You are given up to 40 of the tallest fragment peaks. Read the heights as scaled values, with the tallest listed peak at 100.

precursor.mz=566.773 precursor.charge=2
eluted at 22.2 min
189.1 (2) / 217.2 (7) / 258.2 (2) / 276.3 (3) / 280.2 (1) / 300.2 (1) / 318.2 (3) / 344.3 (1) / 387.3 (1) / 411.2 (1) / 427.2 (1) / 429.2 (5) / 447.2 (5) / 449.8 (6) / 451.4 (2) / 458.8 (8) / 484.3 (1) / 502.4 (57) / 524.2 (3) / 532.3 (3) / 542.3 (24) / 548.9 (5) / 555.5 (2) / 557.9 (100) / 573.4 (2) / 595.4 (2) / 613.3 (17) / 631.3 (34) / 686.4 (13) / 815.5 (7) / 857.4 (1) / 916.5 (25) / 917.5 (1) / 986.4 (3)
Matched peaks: a2 = 189.1, b2 = 217.2, y2-H2O = 258.2, y2 = 276.3, b3 = 318.2, b4-H2O = 429.2, b4 = 447.2, y8-H2O++ = 449.8, y8++ = 458.8, y4 = 502.4, a5 = 532.3, b5-H2O = 542.3, y5-H2O = 555.5, precursor-H2O++ = 557.9, b6-H2O = 613.3, b6 = 631.3, y6 = 686.4, y7 = 815.5, y8 = 916.5, y8 isotope = 917.5, b9 = 986.4
Likeliest peptide: SETELAPEEK (confidence 99%)
Theoretical neutral mass: 1131.5295 Da
Intensity explained: 93%
Bonds covered: 6 of 9
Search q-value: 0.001
Precursor neutral mass: 1131.531 Da
Order taken from the database: S1-E2, L5-A6, P7-E8

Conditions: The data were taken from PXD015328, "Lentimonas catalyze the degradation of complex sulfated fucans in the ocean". The study examines how the marine verrucomicrobium Lentimonas sp. CC4 degrades complex sulfated fucans from brown algae using a large plasmid carrying many glycoside hydrolases and sulfatases. Proteomes were compared across cultures grown in minimal medium on different carbon sources (iota-carrageenan, galactose, fucose, and sulfated fucans from two algae), in triplicate. Conditions of this sample: organism: Lentimonas sp; material: cells; extract: soluble proteins, in-gel tryptic digest. Proteolysis: trypsin. Acquired on LTQ Orbitrap with CID. MS2 resolution: low (0.5 m/z tolerance).